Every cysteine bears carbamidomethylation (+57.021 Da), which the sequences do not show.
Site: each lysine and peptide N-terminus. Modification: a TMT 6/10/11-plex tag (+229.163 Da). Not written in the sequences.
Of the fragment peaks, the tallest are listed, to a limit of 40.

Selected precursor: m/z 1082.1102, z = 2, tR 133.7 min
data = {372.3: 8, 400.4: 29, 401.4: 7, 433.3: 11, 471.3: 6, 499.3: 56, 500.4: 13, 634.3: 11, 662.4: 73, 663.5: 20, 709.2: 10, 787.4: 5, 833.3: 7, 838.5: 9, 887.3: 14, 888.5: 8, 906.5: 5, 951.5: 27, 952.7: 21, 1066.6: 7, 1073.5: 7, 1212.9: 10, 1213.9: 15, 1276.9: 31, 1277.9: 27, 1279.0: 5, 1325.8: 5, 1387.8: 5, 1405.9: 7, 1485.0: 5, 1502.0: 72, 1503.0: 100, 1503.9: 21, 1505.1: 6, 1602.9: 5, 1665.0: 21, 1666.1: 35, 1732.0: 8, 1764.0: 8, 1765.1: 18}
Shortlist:
1) AVVYPQPLDIEFEGK - almost certain
Formula: C96[13C]8H161N19[15N]2O28; Calculated monoisotopic mass: 2162.2029 Da; Bond coverage: 9 of 14; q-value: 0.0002
Annotated peaks: b4 at 662.4 | y11 at 1502.0 | b3 at 499.3 | y9 at 1276.9 | b2 at 400.4 | y9 M+1 at 1277.9 | y6 at 951.5 | y12 at 1665.0 | y6 M+1 at 952.7 | b4 M+1 at 663.5 | b6 at 887.3 | b3 M+1 at 500.4 | y2 at 433.3 | a4 at 634.3 | y4 at 709.2 | b9 at 1212.9 | y5 at 838.5 | y13 at 1764.0 | a2 at 372.3 | b2 M+1 at 401.4 | y12^2+ at 833.3 | y7 at 1066.6 | a3 at 471.3 | y11-NH3 at 1485.0 | b10 at 1325.8 | y10-NH3 at 1387.8

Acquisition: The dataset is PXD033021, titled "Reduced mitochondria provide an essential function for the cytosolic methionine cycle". Source species: Paratrimastix pyriformis. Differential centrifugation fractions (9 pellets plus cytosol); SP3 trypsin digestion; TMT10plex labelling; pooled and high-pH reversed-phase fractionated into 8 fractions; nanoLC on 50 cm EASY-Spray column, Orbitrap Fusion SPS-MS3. Recorded for this sample: material: cells; tmt channels: differential centrifugation subcellular fractions (LOPIT). Protein digestion was performed with trypsin. Precursors were fragmented using CID; instrument: Orbitrap Fusion. Expect fragment mass errors of up to 0.5 m/z.